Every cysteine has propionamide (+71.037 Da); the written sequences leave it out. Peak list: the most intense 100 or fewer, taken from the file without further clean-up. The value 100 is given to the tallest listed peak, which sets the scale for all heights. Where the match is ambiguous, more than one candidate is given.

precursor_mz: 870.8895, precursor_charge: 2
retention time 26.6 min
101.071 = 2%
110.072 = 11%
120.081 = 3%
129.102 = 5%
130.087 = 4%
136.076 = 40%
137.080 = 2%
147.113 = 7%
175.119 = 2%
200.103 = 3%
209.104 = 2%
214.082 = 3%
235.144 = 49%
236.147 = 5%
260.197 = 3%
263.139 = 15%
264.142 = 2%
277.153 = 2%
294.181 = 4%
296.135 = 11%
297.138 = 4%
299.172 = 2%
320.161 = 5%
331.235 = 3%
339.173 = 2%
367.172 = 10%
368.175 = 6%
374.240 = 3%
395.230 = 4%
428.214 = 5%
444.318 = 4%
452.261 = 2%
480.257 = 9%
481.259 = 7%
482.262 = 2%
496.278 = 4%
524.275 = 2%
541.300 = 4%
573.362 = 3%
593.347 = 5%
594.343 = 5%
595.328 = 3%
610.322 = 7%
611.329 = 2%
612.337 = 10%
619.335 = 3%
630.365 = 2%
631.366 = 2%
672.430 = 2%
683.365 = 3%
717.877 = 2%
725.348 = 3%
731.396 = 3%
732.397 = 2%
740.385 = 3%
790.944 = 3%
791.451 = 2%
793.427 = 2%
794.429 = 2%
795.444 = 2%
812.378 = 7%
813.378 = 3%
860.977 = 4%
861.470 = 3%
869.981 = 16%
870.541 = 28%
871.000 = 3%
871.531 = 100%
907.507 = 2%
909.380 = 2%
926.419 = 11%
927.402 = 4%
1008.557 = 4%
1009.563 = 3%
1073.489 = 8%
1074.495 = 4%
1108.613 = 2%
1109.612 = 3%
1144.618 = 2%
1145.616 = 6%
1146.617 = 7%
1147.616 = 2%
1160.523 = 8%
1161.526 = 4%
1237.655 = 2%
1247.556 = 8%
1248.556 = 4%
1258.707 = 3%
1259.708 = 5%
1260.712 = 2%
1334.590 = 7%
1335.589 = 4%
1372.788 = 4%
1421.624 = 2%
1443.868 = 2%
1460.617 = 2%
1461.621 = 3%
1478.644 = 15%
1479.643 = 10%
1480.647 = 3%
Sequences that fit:
* YVGSSSSFNSDNTTFK, 99%
Modified residues: none | Molecular formula: C75H109N19O29 | Theoretical neutral mass: 1739.7639 Da | Matched intensity: 42% | Cleavages seen: 14 of 15 | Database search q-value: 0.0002 | Measured neutral mass: 1739.764 Da | Stretches of unproven order: Y1-V2
Peaks accounted for: y1 at 147.11, y2 at 294.18, y3 at 395.23, y4 at 496.28, y5 at 610.32, y6 at 725.35, y7 at 812.38, y8 at 926.42, y9 at 1073.49, y10 at 1160.52, y11 at 1247.56, y12 at 1334.59, y13 at 1421.62, y14 at 1478.64, b2 at 263.14, b3 at 320.16, y1-18 at 129.10, y1-17 at 130.09, y2-17 at 277.15, y14-17 at 1461.62, a2 at 235.14, imm. F at 120.08, imm. Y at 136.08, imm. Y M+1 at 137.08, a2 M+1 at 236.15, b2 M+1 at 264.14, y5 M+1 at 611.33, y7 M+1 at 813.38, y9 M+1 at 1074.50, y10 M+1 at 1161.53, y11 M+1 at 1248.56, y12 M+1 at 1335.59, y14 M+1 at 1479.64, y14 M+2 at 1480.65

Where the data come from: Proteins were cut into peptides with trypsin. Instrument | Q Exactive.